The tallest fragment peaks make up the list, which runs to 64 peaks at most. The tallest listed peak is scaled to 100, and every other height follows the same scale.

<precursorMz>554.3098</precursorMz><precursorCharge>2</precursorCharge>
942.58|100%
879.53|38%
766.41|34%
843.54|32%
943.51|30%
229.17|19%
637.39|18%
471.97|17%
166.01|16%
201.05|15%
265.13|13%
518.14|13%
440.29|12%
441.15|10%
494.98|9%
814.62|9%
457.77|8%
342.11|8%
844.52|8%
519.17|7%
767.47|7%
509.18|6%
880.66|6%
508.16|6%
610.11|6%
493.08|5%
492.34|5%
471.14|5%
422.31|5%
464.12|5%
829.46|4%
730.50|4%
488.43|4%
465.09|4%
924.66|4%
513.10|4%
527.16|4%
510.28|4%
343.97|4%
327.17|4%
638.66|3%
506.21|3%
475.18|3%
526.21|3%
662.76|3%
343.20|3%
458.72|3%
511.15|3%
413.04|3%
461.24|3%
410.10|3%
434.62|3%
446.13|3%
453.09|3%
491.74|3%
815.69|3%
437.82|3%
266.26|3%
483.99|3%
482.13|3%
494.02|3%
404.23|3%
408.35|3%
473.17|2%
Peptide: DLLEKMLVF
Confidence: confident, 99%
Chemical formula: C52H86N10O14S
Calculated monoisotopic mass: 1106.6046 Da
Intensity explained: 65%
Backbone bonds with an ion: 6 of 8
Source protein: Mitogen-activated protein kinase sty1 (sty1, Q09892)
Protein positions: 274-282
Taxon: Schizosaccharomyces pombe
Residues the ladder does not order: D1-L2, K5-M6
Fragment assignments: 166.01 -> y1 | 265.13 -> y2 | 637.39 -> y5 | 766.41 -> y6 | 879.53 -> y7 | 440.29 -> y7^2+ | 229.17 -> b2 | 342.11 -> b3 | 730.50 -> b6 | 843.54 -> b7 | 942.58 -> b8 | 471.97 -> b8^2+ | 201.05 -> a2 | 767.47 -> y6 isotope | 844.52 -> b7 isotope | 880.66 -> y7 isotope | 943.51 -> b8 isotope

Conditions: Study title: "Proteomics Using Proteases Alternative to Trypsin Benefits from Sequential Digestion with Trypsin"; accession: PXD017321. The sample derives from Schizosaccharomyces pombe OY26. Experimental condition: strain: oy26; material: whole cell lysate; extract: in-gel digest with AspN. The peptides come from proteins digested with Asp-N. Instrument = LTQ Orbitrap Elite; fragmentation = CID. Fragments were measured at unit resolution, so match them within 0.5 m/z.